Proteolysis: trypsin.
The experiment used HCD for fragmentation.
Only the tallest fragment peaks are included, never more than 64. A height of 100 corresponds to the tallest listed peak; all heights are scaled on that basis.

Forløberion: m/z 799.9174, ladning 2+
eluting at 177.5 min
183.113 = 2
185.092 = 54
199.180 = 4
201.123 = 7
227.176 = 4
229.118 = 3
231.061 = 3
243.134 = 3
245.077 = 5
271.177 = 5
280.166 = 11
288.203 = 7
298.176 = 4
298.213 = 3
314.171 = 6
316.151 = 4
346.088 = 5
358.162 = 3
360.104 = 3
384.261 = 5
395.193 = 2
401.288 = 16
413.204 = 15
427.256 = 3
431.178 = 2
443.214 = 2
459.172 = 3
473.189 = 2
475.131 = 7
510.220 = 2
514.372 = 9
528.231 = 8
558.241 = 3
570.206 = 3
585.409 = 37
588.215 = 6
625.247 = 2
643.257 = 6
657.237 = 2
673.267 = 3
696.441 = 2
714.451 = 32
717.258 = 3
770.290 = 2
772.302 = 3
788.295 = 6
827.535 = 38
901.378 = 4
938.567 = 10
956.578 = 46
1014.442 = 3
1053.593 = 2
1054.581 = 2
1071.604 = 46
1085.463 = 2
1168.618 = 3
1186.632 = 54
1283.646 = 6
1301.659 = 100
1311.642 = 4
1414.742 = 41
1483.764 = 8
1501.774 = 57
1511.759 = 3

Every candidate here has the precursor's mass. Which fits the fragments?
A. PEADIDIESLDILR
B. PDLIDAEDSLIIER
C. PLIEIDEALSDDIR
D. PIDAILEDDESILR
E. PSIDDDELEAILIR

Final answer: E, PSIDDDELEAILIR. How many b and y ions does each candidate match? 4 for A, 1 for B, 3 for C, 4 for D and 20 for E.

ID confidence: 0.99
Assignments: 288.203 (y2+) | 401.288 (y3+) | 514.372 (y4+) | 585.409 (y5+) | 714.451 (y6+) | 827.535 (y7+) | 956.578 (y8+) | 1071.604 (y9+) | 1186.632 (y10+) | 1301.659 (y11+) | 1414.742 (y12+) | 1501.774 (y13+) | 185.092 (b2+) | 298.176 (b3+) | 413.204 (b4+) | 528.231 (b5+) | 643.257 (b6+) | 772.302 (b7+) | 1085.463 (b10+) | 1311.642 (b12+) | 271.177 (y2-NH3+) | 384.261 (y3-NH3+) | 696.441 (y6-H2O+) | 938.567 (y8-H2O+) | 1053.593 (y9-H2O+) | 1054.581 (y9-NH3+) | 1168.618 (y10-H2O+) | 1283.646 (y11-H2O+) | 1483.764 (y13-H2O+) | 280.166 (b3-H2O+) | 395.193 (b4-H2O+) | 510.220 (b5-H2O+) | 625.247 (b6-H2O+) | 183.113 (internal-SI-H2O) | 199.180 (internal-IL-CO) | 201.123 (internal-SI) | 227.176 (internal-IL) | 229.118 (internal-ID) | 231.061 (internal-DD) | 243.134 (internal-EL) | 245.077 (internal-DE) | 298.213 (internal-AIL) | 314.171 (internal-LEA) | 316.151 (internal-SID) | 346.088 (internal-DDD) | 358.162 (internal-DEL) | 360.104 (internal-DDE) | 427.256 (internal-LEAI) | 431.178 (internal-SIDD) | 443.214 (internal-ELEA) | 459.172 (internal-IDDD) | 473.189 (internal-DDEL) | 475.131 (internal-DDDE)